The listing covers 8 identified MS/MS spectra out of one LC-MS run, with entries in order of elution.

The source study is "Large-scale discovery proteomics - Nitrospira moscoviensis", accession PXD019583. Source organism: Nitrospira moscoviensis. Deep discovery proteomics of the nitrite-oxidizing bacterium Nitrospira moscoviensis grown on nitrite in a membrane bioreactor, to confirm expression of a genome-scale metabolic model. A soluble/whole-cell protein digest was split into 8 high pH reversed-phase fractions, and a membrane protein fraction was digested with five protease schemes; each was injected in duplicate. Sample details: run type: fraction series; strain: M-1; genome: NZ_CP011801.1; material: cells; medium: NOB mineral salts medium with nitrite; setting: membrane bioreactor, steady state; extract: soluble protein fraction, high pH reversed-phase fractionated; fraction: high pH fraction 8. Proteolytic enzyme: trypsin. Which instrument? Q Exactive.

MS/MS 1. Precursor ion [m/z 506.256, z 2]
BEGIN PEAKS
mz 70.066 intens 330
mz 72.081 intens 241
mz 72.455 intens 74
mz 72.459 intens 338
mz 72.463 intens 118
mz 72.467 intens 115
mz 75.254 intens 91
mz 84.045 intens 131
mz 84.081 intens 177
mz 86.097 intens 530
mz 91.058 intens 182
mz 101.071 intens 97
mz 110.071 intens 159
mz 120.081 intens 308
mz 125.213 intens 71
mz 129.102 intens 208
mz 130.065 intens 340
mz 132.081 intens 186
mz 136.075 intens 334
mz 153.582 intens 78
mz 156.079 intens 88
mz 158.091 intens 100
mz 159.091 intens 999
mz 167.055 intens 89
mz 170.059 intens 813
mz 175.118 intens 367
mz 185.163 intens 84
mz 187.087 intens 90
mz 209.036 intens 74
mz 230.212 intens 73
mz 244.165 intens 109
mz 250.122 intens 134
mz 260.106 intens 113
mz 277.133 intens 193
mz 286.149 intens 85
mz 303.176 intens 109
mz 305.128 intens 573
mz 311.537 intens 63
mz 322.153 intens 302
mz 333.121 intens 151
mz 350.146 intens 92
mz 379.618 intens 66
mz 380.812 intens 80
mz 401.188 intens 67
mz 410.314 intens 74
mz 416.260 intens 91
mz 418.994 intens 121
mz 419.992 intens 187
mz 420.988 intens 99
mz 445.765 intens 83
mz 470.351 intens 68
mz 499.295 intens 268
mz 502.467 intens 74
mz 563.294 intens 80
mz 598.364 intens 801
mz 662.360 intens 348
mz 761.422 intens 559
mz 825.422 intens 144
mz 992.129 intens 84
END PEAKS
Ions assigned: immonium V (72.08); immonium Q-17 (84.05); immonium L/I (86.10); immonium Q (101.07); immonium Y (136.08); y1-17 (158.09); immonium W (159.09); y1 (175.12); y2-17 (286.15); y2 (303.18); a2 (322.15); b2 (350.15); y3 (416.26); y4-64 (499.30); y4 (563.29); y5-64 (598.36); y5 (662.36); y6-64 (761.42); y6 (825.42)
Peptide call: WYVM[+15.9949]IQR
Estimated confidence: 98%
Other contenders: -

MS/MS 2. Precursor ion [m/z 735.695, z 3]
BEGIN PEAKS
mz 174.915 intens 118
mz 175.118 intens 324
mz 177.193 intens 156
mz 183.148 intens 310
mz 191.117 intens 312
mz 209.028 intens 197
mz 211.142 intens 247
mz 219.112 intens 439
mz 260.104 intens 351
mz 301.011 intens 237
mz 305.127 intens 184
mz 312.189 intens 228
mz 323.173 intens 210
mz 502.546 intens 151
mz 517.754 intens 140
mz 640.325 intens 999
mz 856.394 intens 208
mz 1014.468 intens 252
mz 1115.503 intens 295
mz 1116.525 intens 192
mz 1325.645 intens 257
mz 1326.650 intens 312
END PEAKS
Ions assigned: LP-28 internal (183.15); a2 (191.12); LP internal (211.14); b2 (219.11); MQ internal (260.10); PLT internal (312.19); y5 (640.33); y7 (856.39); y9 (1014.47); y10 (1115.50); y12 (1325.65); y12 13C (1326.65)
Peptide call: FAMQVGMLPLTGTTDPQHMK with an M+2 precursor
Estimated confidence: 90%
Other contenders: -

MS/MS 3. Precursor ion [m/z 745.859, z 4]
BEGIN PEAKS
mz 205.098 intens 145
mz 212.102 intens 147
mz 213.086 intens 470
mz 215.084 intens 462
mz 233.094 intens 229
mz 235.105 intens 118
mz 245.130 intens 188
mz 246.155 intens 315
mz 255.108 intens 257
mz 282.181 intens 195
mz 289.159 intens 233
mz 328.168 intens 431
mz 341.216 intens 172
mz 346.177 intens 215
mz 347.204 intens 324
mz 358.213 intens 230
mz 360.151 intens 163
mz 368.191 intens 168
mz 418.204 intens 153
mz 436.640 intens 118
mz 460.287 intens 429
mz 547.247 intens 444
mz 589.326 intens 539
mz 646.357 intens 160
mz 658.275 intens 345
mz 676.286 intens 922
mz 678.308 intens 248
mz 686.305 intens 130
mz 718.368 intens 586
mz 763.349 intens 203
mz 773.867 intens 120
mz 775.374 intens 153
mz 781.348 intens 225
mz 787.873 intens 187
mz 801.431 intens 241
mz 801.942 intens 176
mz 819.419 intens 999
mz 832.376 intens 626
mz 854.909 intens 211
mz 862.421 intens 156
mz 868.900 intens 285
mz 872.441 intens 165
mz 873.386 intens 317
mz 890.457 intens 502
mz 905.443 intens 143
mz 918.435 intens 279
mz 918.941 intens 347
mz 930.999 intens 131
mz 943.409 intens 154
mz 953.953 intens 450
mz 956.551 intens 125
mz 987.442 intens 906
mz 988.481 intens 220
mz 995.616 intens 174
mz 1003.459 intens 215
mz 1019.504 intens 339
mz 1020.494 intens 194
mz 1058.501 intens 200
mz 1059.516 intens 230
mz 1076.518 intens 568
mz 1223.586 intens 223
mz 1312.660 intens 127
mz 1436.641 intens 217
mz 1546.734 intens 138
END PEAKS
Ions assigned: y2 (289.16); y3 (418.20); y4 (547.25); y5-18 (658.28); y5 (676.29); y7 (832.38); b16^2+ (868.90); b17^2+ (918.44); b17^2+ 13C (918.94); y8-17 (943.41); b18^2+ (953.95)
Peptide call: ALSGVHDGIGDLWDHYVALQGVEEENR with an M+1 precursor
Estimated confidence: 90%
Other contenders: -

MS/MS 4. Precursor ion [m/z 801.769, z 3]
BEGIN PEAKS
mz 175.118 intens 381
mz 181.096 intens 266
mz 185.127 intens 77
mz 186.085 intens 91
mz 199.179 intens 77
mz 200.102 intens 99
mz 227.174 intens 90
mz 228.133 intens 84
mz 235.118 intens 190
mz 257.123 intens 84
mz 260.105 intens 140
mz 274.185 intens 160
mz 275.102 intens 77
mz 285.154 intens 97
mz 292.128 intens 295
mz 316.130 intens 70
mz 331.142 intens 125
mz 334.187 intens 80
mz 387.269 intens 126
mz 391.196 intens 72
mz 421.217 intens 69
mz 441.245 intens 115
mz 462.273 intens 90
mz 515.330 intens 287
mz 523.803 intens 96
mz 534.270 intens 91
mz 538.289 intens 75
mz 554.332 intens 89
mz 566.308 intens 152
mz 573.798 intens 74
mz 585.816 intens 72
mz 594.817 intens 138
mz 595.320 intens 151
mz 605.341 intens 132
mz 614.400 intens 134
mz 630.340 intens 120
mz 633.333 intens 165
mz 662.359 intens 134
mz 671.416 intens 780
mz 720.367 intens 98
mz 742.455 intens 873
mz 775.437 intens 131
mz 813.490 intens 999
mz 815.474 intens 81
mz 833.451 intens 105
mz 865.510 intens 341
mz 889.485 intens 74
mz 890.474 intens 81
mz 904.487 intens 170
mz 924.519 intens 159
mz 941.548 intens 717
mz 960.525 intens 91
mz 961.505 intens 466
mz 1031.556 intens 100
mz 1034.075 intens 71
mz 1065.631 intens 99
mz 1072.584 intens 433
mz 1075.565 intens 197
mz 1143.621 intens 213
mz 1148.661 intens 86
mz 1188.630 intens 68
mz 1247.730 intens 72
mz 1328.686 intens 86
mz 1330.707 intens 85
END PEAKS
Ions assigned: y1 (175.12); b2 (185.13); GGA internal (186.09); QA internal (200.10); VQ internal (228.13); PH internal (235.12); GGAA internal (257.12); MQ internal (260.11); y2 (274.19); GVQ internal (285.15); AMQ internal (331.14); PHV internal (334.19); y3 (387.27); PHVS internal (421.22); y4 (515.33); b5 (534.27); b12^2+ (566.31); b13-18^2+ (585.82); b13^2+ (594.82); b13^2+ 13C (595.32); a6 (605.34); y5 (614.40); b14^2+ (630.34); b6 (633.33); y6 (671.42); b7 (720.37); y7 (742.46); y8 (813.49); b8 (833.45); b9 (904.49); y9-17 (924.52); y9 (941.55); b10 (961.51); y10 (1072.58); y11 (1143.62); b13 (1188.63); y14 (1328.69); b15 (1330.71)
Peptide call: ALDPHVSLAGIGGAAMQAAGVQLVR with an M+1 precursor
Estimated confidence: 99%
Other contenders: -

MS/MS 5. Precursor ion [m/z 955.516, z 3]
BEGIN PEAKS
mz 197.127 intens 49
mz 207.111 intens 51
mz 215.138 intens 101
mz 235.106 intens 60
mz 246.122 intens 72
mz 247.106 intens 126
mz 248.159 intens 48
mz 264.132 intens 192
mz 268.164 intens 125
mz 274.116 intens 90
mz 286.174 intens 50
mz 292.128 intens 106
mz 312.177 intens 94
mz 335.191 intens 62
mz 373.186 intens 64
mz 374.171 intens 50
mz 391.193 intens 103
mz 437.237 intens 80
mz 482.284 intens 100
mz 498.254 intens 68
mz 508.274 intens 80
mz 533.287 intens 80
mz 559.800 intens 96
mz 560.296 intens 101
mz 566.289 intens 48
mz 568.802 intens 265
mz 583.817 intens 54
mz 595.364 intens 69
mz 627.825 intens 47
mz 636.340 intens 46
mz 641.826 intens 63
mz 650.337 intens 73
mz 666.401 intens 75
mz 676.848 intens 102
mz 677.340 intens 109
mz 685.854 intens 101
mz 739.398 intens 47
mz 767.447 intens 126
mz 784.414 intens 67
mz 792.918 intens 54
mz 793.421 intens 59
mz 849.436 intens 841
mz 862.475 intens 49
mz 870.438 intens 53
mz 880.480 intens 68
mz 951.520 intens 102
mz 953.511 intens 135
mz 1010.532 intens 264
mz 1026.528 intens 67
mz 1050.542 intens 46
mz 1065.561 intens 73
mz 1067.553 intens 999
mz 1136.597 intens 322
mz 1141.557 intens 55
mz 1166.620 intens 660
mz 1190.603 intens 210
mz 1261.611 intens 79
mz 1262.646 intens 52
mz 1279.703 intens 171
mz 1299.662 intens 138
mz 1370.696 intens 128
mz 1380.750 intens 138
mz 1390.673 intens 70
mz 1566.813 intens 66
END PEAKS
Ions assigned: TL-18 internal (197.13); AY-28 internal (207.11); TL internal (215.14); AY internal (235.11); ALT-18 internal (268.16); ALT internal (286.17); y2 (312.18); y4 (482.28); b11^2+ (533.29); b12-18^2+ (559.80); b12-18^2+ 13C (560.30); b12^2+ (568.80); y12^2+ (583.82); y5 (595.36); b13-17^2+ (641.83); b13^2+ (650.34); y6 (666.40); b14-18^2+ (676.85); b14-17^2+ (677.34); b14^2+ (685.85); y7 (767.45); b16^2+ (792.92); b16^2+ 13C (793.42); b9-18 (862.48); b9 (880.48); b10 (951.52); y9 (953.51); y10 (1010.53); b11 (1065.56); y11 (1067.55); b12 (1136.60); y12 (1166.62); y13 (1279.70); b13 (1299.66); b14 (1370.70); y14 (1380.75); b16-18 (1566.81)
Peptide call: GTLSIAHSIANAYALTIVGGGETALAVHR with an M+1 precursor
Estimated confidence: 99%
Other contenders: -

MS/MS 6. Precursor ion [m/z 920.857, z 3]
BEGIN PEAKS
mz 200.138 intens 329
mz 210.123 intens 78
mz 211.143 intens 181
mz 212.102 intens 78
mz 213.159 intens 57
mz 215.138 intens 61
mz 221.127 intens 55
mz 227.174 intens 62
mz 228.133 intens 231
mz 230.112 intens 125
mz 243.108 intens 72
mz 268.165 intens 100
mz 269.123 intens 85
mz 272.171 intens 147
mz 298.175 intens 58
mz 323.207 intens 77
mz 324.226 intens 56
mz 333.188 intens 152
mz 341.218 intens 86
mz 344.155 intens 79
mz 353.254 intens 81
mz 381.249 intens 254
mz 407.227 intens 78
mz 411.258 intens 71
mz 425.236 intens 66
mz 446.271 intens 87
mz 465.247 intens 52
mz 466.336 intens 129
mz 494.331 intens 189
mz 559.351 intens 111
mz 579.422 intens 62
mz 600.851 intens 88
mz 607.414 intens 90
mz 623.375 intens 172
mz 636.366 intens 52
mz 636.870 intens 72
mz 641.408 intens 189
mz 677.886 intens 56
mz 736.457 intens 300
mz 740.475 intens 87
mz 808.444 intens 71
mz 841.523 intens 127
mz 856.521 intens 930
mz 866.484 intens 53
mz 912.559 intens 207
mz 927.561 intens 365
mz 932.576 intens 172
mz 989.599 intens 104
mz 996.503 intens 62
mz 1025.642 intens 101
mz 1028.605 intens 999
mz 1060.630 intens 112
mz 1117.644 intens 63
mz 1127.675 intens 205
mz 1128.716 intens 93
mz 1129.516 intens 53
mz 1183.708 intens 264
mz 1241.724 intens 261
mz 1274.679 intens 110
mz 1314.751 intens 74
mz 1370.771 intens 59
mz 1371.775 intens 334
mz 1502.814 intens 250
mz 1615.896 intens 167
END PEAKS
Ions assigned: b2 (211.14); TQ-18 internal (212.10); LL internal (227.17); VGA internal (228.13); TQ internal (230.11); QN internal (243.11); PIG internal (268.17); PSI internal (298.18); b3 (324.23); y3 (333.19); TQN internal (344.16); a4 (353.25); b4 (381.25); PSIL internal (411.26); y4 (446.27); a5 (466.34); b5 (494.33); y5 (559.35); a6 (579.42); b6 (607.41); PIGLLE internal (623.38); b7 (736.46); y8 (856.52); y9 (927.56); b9 (932.58); b10 (989.60); y10 (1028.61); b11 (1060.63); b12 (1117.64); y11 (1127.68); y12 (1241.72)
Peptide call: LPIGLLEPVGAGTATQNVTAPSILIGTR with an M+1 precursor
Estimated confidence: 99%
Other contenders: -

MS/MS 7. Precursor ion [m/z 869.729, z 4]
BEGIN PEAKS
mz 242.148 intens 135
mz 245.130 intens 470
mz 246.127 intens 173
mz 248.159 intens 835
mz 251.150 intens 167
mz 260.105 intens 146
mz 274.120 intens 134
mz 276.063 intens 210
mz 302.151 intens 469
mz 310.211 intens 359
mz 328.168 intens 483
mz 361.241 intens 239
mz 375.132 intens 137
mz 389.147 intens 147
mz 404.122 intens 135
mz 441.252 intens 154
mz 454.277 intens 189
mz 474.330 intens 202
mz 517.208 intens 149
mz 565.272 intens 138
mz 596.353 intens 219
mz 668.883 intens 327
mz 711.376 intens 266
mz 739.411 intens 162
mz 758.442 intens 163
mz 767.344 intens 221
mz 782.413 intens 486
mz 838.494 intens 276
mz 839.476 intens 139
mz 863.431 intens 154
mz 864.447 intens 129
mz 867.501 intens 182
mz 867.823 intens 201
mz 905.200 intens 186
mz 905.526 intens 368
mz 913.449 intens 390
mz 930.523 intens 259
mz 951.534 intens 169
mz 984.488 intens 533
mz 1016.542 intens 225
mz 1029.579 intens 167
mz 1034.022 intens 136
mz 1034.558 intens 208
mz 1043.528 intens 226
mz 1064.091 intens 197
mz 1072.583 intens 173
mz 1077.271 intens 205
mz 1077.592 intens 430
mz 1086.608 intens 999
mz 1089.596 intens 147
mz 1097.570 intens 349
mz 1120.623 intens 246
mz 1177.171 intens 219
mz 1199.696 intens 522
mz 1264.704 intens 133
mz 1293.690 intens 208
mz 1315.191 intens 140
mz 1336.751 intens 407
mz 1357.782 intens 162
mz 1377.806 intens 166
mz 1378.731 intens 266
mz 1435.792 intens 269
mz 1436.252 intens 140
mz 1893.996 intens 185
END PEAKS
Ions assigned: b2 (245.13); y2 (248.16); MGA internal (260.11); b3 (302.15); y3 (361.24); MGAD internal (375.13); DC[+57.0215]I internal (389.15); GADC[+57.0215] internal (404.12); y4 (474.33); y12^2+ (668.88); y23^3+ (838.49); y24^3+ (867.50); y25^3+ (905.20); y8 (930.52); y9 (1029.58); y28^3+ (1034.56); y30^3+ (1077.27); y10 (1086.61); y11 (1199.70); y12 (1336.75)
Peptide call: LMGADC[+57.0215]IISGIRPQIAQTIVHLGVNLNDIITK with an M+2 precursor
Estimated confidence: 85%
Other contenders: other, probability 15%

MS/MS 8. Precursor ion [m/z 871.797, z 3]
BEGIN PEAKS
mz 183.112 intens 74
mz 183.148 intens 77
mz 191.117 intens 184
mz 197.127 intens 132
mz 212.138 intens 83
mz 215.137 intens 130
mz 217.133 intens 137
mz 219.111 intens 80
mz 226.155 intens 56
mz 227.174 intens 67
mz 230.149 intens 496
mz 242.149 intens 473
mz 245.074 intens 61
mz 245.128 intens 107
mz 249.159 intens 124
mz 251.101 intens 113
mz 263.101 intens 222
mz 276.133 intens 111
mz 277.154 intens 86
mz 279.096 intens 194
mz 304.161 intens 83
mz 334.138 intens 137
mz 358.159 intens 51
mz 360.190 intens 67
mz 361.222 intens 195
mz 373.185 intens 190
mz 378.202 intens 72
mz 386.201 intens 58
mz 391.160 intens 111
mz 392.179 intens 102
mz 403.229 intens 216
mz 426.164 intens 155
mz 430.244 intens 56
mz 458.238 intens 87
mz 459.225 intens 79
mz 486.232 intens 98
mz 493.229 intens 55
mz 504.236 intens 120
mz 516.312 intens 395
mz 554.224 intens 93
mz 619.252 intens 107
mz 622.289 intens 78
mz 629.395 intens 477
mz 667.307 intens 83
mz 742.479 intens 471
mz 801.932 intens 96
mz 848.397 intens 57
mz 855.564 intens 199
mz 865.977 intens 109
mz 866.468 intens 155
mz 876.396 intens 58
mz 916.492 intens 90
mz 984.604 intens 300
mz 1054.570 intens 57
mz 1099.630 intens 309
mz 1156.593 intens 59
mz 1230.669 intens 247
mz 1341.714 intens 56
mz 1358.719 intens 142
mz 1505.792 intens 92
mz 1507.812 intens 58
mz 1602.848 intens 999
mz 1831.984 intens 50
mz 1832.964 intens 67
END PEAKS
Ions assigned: AF-28 internal (191.12); IT-18 internal (197.13); TK-18 internal (212.14); IT internal (215.14); PF-28 internal (217.13); AF internal (219.11); KP internal (226.16); LL internal (227.17); TK internal (230.15); b3 (242.15); DE internal (245.07); PF internal (245.13); YI-28 internal (249.16); DY-28 internal (251.10); FD internal (263.10); FQ internal (276.13); YI internal (277.15); DY internal (279.10); y2 (304.16); AFD internal (334.14); DEL internal (358.16); YIT-18 internal (360.19); PFQ internal (373.19); YIT internal (378.20); y3-17 (386.20); GAFD internal (391.16); DYI internal (392.18); y3 (403.23); FDY internal (426.16); b5-18 (486.23); DYIT internal (493.23); b5 (504.24); y4 (516.31); PFQMD internal (619.25); y5 (629.40); b6 (667.31); y6 (742.48); y13^2+ (801.93); y7 (855.56); y14^2+ (865.98); y15^2+ (916.49); y8 (984.60); y17^2+ (1054.57); y9 (1099.63); y10 (1230.67); y11-17 (1341.71); y11 (1358.72); y12 (1505.79); y13 (1602.85); y15 (1831.98)
Peptide call: LGAFDYITKPFQMDELLLIVER with an M+2 precursor
Estimated confidence: 99%
Other contenders: -